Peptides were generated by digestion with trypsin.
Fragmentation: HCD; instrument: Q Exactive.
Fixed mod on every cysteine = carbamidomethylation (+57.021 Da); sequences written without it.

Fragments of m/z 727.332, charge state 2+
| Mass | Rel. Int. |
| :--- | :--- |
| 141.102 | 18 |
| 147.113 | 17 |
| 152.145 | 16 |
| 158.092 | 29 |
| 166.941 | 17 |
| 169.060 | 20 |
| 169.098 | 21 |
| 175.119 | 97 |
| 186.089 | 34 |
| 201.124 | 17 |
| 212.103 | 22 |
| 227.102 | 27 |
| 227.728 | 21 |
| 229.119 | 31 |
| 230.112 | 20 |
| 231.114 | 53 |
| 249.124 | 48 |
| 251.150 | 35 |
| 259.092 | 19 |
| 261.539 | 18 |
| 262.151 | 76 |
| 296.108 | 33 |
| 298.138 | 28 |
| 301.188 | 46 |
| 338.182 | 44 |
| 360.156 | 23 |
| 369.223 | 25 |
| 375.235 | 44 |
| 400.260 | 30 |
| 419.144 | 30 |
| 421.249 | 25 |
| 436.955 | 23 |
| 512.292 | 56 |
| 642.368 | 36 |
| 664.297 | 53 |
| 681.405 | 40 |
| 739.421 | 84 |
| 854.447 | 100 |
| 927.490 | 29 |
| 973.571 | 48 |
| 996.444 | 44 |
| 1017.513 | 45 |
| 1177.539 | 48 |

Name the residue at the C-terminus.
R (arginine).

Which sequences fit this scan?
1. EFCYDNLHISR [secure]

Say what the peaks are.
175.12 (y1), 262.15 (y2), 375.24 (y3), 512.29 (y4), 739.42 (y6), 854.45 (y7), 1017.51 (y8), 1177.54 (y9), 158.09 (y1-NH3), 249.12 (a2), 201.12 (internal-IS), 251.15 (internal-LH), 338.18 (internal-HIS)